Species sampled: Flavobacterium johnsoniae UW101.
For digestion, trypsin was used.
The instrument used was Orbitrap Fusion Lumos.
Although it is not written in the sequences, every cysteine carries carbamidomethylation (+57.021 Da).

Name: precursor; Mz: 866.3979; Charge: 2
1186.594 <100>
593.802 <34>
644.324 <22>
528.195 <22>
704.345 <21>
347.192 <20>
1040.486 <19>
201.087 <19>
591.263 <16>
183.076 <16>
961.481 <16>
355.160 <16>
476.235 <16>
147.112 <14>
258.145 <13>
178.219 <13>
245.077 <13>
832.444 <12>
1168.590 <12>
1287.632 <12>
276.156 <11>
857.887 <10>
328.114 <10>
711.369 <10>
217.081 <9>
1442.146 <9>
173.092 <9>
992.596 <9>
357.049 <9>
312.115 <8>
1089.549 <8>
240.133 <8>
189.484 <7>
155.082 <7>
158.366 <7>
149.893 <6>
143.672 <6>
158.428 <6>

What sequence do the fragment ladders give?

The precursor at m/z 866.3979 with charge 2+ has a neutral mass of 1730.781 Da.

The y ladder begins at 19.018 (water plus a proton) and is read from the C-terminus:
y1 147.112: +128.094 = K
y2 276.156: +129.044 = E
y3 347.192: +71.036 = A
y4 476.235: +129.043 = E
y5 591.263: +115.028 = D
y6 704.345: +113.082 = L/I
y7 832.444: +128.099 = K
y8 961.481: +129.037 = E
y9 1089.549: +128.068 = Q
y10 1186.594: +97.045 = P
y11 1287.632: +101.038 = T
Step from the last y ion to MH+: 444.16 = an unresolved gap

The steps fix <gap 444.16>TPQEKLDEAEK, where a mass stands for residues that they leave open. Mass does not tell L from I, so L stands for either.

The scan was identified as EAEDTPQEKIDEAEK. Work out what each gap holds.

- EAED: calculated 444.149, observed 444.16
Peptide mass: 1730.785 Da (calculated).

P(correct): 99%
Fragment matches: y1 = 147.112, y2 = 276.156, y3 = 347.192, y4 = 476.235, y5 = 591.263, y6 = 704.345, y7 = 832.444, y8 = 961.481, y9 = 1089.549, y10 = 1186.594, y10++ = 593.802, y11 = 1287.632, y11++ = 644.324, b2 = 201.087, y2-H2O = 258.145, y10-H2O = 1168.590, b2-H2O = 183.076, b3-H2O = 312.115, b5-H2O = 528.195, a2 = 173.092, precursor-NH3++ = 857.887, int(DT) = 217.081, int(ED) = 245.077, int(PQE) = 355.160, int(PQEKID) = 711.369